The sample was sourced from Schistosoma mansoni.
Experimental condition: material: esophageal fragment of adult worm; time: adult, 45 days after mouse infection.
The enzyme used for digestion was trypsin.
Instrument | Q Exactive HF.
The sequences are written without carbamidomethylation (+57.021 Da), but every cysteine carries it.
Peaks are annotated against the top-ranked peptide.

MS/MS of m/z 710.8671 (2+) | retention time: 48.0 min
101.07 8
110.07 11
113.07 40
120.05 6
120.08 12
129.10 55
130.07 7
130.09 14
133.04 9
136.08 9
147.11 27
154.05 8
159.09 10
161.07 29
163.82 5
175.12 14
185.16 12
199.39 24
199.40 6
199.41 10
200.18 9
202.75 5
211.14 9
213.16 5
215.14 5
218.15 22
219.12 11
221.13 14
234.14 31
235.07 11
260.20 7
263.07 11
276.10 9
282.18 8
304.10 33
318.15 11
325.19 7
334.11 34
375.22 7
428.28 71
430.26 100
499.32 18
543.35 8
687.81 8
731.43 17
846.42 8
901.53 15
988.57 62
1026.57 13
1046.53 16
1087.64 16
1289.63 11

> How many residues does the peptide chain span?
Length: 14 residues.

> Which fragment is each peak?
147.11 is y1 | 234.14 is y2 | 430.26 is y4 | 543.35 is y5 | 731.43 is y7 | 901.53 is y9 | 988.57 is y10 | 1087.64 is y11 | 334.11 is b3 | 129.10 is y1-H2O | 130.09 is y1-NH3

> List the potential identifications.
ADM(ox)VSGLTSLPVSK
Assignment confidence: 0.99